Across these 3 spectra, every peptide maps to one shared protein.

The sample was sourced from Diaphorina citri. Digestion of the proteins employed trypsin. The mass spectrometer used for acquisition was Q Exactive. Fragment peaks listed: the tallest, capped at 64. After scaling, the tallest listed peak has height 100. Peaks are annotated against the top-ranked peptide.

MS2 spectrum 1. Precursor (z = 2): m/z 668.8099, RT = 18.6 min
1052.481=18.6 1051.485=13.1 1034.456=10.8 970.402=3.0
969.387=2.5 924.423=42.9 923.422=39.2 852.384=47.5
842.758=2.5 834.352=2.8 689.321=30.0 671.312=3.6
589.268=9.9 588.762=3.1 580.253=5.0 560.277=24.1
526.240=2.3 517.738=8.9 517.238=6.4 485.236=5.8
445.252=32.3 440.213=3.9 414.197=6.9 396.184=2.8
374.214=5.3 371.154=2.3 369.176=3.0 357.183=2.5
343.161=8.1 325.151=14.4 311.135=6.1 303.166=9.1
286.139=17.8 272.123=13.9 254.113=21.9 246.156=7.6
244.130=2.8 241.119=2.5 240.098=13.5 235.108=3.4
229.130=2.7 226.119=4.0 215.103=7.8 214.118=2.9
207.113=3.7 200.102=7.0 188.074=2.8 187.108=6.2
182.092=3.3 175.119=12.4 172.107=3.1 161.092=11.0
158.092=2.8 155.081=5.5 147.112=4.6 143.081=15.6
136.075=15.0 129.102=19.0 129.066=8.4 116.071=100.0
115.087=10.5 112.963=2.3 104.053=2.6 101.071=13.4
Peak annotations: 175.119 is y1 +R, 246.156 is y2 +A, 374.214 is y3 +Q, 445.252 is y4 +A, 560.277 is y5 +D, 689.321 is y6 +E, 852.384 is y7 +Y, 923.422 is y8 +A, 1051.485 is y9 +Q, 526.240 is y9^2, 143.081 is b2 +AA, 286.139 is b3 +E[Methyl], 414.197 is b4 +Q, 485.236 is b5 +A, 158.092 is y1-17, 229.130 is y2-17, 671.312 is y6-18, 1034.456 is y9-17, 517.238 is y9-18^2, 588.762 is y10-18^2, 396.184 is b4-18, 115.087 is a2, 172.107 is int QA-28, 187.108 is int AE[Methyl]-28, 200.102 is int QA, 207.113 is int AY-28, 215.103 is int AE[Methyl], 235.108 is int AY, 244.130 is int E[Methyl]Q-28, 254.113 is int E[Methyl]Q-18, 272.123 is int E[Methyl]Q, 325.151 is int AE[Methyl]Q-18, 343.161 is int AE[Methyl]Q, 101.071 is immonium Q, 136.075 is immonium Y, 924.423 is y8 13C
Hits:
1. AAE[Methyl]QAYEDAQAR [high]

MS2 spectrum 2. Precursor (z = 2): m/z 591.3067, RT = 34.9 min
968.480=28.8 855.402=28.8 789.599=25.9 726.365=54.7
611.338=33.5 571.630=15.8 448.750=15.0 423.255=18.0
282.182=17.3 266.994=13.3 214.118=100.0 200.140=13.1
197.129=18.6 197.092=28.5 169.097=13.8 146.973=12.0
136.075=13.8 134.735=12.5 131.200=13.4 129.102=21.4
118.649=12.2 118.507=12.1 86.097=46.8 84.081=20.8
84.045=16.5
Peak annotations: 423.255 is y3 +YLK, 611.338 is y5 +ST, 726.365 is y6 +N[Deamidated], 855.402 is y7 +E, 968.480 is y8 +L, 214.118 is b2 +VN, 129.102 is y1-18, 197.092 is b2-17, 84.045 is immonium E-18, 84.081 is immonium K-17, 86.097 is immonium L/I, 136.075 is immonium Y
Hits:
1. VNLEN[Deamidated]STYLK [very high]

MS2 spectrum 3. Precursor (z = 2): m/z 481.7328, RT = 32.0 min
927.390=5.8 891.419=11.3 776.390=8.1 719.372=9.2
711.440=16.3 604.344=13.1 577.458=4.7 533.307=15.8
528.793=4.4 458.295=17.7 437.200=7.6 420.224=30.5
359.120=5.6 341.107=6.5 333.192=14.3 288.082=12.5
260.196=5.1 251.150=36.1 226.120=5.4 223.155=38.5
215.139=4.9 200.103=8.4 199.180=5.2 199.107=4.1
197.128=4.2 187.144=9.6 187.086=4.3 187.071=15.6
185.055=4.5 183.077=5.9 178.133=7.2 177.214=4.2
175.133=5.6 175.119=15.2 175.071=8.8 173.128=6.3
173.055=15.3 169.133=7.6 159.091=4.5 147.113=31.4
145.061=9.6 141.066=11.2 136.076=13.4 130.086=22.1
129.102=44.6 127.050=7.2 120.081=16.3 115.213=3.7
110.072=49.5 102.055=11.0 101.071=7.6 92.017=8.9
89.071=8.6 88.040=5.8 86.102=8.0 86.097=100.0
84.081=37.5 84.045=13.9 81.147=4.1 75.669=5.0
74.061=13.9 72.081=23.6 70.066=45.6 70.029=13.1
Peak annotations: 147.113 is y1 +K, 333.192 is y2 +W, 420.224 is y3 +S, 533.307 is y4 +L, 604.344 is y5 +A, 719.372 is y6 +D, 776.390 is y7 +G, 891.419 is y8 +N[Deamidated], 187.071 is b2 +AN[Deamidated], 359.120 is b4 +GD, 129.102 is y1-18, 130.086 is y1-17, 341.107 is b4-18, 288.082 is int N[Deamidated]GD, 84.081 is immonium K-17, 86.097 is immonium L/I, 88.040 is immonium D, 159.091 is immonium W
Hits:
1. AN[Deamidated]GDALSWK [very high]

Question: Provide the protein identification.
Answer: Paramyosin, long form (LOC103508718, A0A3Q0IRX6).

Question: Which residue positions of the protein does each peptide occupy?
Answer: ANGDALSWK (155-163), VNLENSTYLK (594-603), AAEQAYEDAQAR (1101-1112).

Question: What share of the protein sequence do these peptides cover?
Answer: 31 of the 1349 residues, or 2%.